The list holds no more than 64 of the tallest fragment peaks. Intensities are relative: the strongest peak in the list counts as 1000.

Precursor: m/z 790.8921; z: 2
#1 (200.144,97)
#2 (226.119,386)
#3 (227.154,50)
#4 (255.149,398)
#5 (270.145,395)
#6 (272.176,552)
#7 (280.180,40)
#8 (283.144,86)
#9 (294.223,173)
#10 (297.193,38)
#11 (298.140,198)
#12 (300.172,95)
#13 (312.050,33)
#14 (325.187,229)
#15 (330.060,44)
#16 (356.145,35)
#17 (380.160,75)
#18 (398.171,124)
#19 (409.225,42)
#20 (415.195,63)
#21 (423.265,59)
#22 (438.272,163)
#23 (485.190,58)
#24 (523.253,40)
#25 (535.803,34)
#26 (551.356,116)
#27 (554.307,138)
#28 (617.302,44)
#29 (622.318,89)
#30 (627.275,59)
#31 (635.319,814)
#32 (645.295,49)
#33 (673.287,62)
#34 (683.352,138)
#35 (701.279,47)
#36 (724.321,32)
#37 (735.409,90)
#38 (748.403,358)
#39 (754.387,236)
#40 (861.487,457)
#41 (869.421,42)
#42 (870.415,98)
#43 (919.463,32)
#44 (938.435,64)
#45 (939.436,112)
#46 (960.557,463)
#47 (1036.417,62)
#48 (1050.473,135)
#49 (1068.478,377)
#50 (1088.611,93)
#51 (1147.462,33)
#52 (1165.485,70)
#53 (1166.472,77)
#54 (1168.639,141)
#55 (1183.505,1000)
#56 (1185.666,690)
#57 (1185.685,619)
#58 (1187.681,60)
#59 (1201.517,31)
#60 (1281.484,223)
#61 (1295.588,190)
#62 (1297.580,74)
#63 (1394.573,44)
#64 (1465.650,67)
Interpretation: DS[Phospho]IPQVLLPEEEK[Label:2H(4)] (very strong)
PTMs: phosphorylation on S2 and a SILAC label on K13 | Monoisotopic mass: 1579.7684 Da | Error: +0.8 ppm | Backbone bonds with an ion: 8 of 12 | Protein's organism: Homo sapiens
Identified fragments:
635.319: y5
1185.666: y10
960.557: y8
861.487: y7
748.403: y6
325.187: int(PQV)
298.140: b3-H3PO4
438.272: int(IPQV)
1168.639: y10-NH3
551.356: int(PQVLL)
1088.611: y9
735.409: b7-H3PO4
622.318: b6-H3PO4
485.190: int(PEEE)
409.225: y3
280.180: y2
523.253: b5-H3PO4
356.145: int(PEE)
535.803: y9-H2O++

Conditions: The sample under study is from Homo sapiens. Enzyme used for proteolysis: trypsin. MS/MS acquired on Q Exactive HF-X. The software merged each recognised isotope cluster into one peak at charge 1.